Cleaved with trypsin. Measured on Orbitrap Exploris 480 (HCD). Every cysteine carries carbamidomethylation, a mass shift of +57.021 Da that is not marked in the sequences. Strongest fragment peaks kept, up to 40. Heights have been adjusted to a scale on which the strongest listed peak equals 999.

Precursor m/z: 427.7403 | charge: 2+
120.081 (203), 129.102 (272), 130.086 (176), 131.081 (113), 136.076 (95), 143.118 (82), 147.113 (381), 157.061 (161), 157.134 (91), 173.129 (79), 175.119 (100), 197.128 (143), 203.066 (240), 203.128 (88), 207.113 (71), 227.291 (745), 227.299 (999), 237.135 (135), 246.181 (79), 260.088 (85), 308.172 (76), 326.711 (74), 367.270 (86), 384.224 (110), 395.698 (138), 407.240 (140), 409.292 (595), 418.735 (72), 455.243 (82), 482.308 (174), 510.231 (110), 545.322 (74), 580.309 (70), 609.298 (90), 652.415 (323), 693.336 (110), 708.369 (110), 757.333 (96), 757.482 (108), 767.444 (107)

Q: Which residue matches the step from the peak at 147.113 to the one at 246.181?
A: The observed gap, 99.068, agrees with the residue mass of valine (V), 99.068.

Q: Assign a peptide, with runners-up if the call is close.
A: SDGIHVVK
Reliability: 0.99
Other contenders: n/a

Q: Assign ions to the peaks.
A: 129.102 (y1-H2O+), 130.086 (y1-NH3+), 147.113 (y1+), 203.066 (b2+), 246.181 (y2+), 260.088 (b3+), 308.172 (int(GIH)), 326.711 (y6++), 384.224 (y7++), 407.240 (int(GIHV)), 418.735 (precursor-H2O++), 482.308 (y4+), 510.231 (b5+), 609.298 (b6+), 652.415 (y6+), 708.369 (b7+), 767.444 (y7+)